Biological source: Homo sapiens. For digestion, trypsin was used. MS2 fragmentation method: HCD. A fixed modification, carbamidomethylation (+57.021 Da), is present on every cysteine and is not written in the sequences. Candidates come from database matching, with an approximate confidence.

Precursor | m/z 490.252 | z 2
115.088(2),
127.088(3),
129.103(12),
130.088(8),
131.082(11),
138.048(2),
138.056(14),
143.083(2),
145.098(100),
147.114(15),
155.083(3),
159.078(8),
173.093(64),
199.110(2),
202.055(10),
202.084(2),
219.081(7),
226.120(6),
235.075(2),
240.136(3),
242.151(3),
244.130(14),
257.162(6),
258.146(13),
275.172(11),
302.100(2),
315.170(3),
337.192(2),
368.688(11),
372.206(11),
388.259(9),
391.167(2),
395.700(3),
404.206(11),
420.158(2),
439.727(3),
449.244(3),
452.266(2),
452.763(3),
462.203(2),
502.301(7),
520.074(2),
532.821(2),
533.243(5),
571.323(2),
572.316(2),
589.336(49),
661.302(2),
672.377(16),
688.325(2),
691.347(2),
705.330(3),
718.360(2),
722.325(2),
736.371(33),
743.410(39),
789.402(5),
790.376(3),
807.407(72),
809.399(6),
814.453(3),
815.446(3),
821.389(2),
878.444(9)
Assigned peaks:
y1 +K	147.114
y2 +Q	275.172
y3 +L	388.259
y4 +N	502.301
y5 +S	589.336
y6 +M[Oxidation]	736.371
y6^2	368.688
y7 +A	807.407
y7^2	404.206
y8 +A	878.444
y8^2	439.727
b2 +TA	173.093
b3 +A	244.130
b4 +M[Oxidation]	391.167
b7 +SNL	705.330
y1-H2O	129.103
y1-NH3	130.088
y2-H2O	257.162
y2-NH3	258.146
y5-H2O	571.323
y6-CH4SO	672.377
y6-H2O	718.360
y7-CH4SO	743.410
y7-H2O	789.402
y7-NH3	790.376
y7-CH4SO^2	372.206
y7-NH3^2	395.700
b2-H2O	155.083
b3-H2O	226.120
a2	145.098
internal AA-CO	115.088
internal AA	143.083
internal SN	202.084
internal AM[Oxidation]	219.081
internal M[Oxidation]S	235.075
internal LQ	242.151
internal SNL	315.170
internal AM[Oxidation]SN	420.158
internal M[Oxidation]SNL	462.203
Possible identities: {"TAAM[Oxidation]SNLQK": 0.99}
PTMs: oxidation on M4
Chemical formula: C39H70N12O15S
Calculated mass: 978.4804 Da
Share of listed intensity explained: 86%
Cleavages seen: 8 of 8
Protein match: Fibroblast growth factor receptor substrate 2 (FRS2, Q8WU20)
Residues the ladder does not order: none